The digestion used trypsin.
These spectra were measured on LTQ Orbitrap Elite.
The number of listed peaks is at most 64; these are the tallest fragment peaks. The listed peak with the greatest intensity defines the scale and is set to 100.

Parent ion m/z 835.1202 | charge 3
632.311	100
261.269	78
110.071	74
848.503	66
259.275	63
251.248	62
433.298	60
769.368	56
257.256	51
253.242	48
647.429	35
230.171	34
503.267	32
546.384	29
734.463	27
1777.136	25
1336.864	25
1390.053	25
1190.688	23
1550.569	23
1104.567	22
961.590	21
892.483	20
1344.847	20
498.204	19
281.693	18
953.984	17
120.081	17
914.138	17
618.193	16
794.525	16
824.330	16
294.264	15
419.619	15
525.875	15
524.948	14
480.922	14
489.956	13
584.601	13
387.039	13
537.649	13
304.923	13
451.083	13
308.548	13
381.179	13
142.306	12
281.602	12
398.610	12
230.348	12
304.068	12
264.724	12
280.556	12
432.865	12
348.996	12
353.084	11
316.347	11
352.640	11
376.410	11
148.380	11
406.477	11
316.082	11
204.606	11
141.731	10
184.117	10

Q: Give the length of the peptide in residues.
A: 19 amino acid residues.

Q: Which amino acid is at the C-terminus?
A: Lysine, i.e. K.

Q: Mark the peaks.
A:
- 433.298: y2 +GK[TMT6plex]
- 546.384: y3 +L
- 647.429: y4 +T
- 734.463: y5 +S
- 848.503: y6 +N
- 961.590: y7 +I
- 503.267: b3 +[TMT6plex]-GTD
- 632.311: b4 +E
- 769.368: b5 +H
- 110.071: imm(H)
- 120.081: imm(F)
- 230.171: intact tag

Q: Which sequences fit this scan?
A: [TMT6plex]-GTDEHFGLEVDIINSTLGK[TMT6plex] - 99%

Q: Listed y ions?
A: y2, y3, y4, y5, y6 and y7.